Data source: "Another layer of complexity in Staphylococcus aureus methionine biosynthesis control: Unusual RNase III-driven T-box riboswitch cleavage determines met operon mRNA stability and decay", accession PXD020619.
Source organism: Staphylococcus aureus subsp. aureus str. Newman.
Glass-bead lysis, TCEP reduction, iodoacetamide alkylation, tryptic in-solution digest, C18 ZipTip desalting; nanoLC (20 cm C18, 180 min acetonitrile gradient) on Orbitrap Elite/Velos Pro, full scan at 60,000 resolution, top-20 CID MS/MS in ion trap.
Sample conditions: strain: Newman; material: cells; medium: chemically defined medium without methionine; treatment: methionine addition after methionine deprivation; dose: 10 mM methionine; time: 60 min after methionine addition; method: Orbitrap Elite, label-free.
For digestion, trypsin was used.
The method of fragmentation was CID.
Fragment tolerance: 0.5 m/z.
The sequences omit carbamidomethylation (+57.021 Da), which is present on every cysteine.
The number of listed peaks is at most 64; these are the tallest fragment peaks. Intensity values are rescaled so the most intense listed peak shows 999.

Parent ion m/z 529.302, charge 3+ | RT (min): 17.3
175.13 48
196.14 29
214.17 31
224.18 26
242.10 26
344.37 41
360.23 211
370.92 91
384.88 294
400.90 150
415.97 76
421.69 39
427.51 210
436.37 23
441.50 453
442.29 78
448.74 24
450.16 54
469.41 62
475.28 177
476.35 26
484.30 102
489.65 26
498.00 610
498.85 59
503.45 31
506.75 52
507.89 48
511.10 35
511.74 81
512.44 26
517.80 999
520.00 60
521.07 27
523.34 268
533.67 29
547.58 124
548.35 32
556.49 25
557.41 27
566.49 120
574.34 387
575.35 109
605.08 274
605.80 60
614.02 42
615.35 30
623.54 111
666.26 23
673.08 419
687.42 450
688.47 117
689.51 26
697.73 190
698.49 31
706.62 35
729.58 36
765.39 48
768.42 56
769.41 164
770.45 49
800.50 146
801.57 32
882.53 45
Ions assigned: 175.13 = y1+; 360.23 = y3+; 475.28 = y4+; 574.34 = y5+; 687.42 = y6+; 800.50 = y7+; 400.90 = y7++; 469.41 = y8++; 498.00 = y9++; 566.49 = y10++; 623.54 = y11++; 673.08 = y12++; 729.58 = y13++; 242.10 = b2+; 614.02 = b11++; 224.18 = b2-H2O+; 768.42 = b7-H2O+; 769.41 = b7-NH3+; 384.88 = b7-H2O++; 441.50 = b8-H2O++; 547.58 = b10-H2O++; 605.08 = b11-H2O++; 214.17 = a2+; 523.34 = parent-H2O+++; 476.35 = y4+ iso1; 688.47 = y6+ iso1; 770.45 = b7-NH3+ iso1; 801.57 = y7+ iso1
Ranking:
- QLVNHGHILVDGKR: 0.99
PTMs: none
Formula: C69H116N24O19
Monoisotopic mass: 1584.8849 Da
Neutral mass: 1584.884 Da
Residues the ladder does not order: G12-K13